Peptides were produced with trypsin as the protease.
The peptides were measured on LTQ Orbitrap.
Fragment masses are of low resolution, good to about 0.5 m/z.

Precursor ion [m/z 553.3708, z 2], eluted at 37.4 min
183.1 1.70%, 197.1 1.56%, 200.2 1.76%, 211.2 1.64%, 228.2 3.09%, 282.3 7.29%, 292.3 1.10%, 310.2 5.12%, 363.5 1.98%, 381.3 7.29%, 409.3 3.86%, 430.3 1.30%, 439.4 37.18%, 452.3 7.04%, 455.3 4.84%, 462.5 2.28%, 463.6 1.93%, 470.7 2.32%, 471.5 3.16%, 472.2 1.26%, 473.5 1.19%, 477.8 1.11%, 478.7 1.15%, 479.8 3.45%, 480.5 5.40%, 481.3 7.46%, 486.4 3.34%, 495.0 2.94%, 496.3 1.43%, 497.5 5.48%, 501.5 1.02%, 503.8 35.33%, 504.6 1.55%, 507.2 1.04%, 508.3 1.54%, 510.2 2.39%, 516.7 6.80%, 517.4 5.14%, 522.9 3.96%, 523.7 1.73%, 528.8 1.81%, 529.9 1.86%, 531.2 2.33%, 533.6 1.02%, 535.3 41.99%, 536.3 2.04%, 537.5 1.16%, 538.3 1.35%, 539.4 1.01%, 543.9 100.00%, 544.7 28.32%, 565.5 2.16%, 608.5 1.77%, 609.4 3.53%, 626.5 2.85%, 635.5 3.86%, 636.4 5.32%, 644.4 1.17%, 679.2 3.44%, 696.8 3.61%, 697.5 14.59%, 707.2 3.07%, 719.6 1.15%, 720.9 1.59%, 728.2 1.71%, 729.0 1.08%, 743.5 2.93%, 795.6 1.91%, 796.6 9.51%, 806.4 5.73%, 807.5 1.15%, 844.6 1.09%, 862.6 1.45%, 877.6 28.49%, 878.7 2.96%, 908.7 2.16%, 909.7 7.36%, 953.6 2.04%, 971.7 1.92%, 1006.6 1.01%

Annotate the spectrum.
y(4) 497.5, y(5) 626.5, y(6) 697.5, y(7) 796.6, y(8) 909.7, y(8)++ 455.3, y(9)++ 503.8, b(3) 310.2, b(4) 409.3, b(7) 743.5, b(9) 953.6, a(3) 282.3, a(4) 381.3, a(5) 452.3, parent-H2O++ 543.9

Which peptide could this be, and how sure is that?
#1 VPLVAEK[Label:13C(6)]PLK[Label:13C(6)] (confidence 0.99)

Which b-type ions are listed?
b3, b4, b7 and b9.

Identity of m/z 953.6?
The peak at m/z 953.6 is b(9): the first 9 residues (VPLVAEKPL), charge 1+.

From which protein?
Glycine--tRNA ligase (Gars1, Q9CZD3), residues 468 to 477.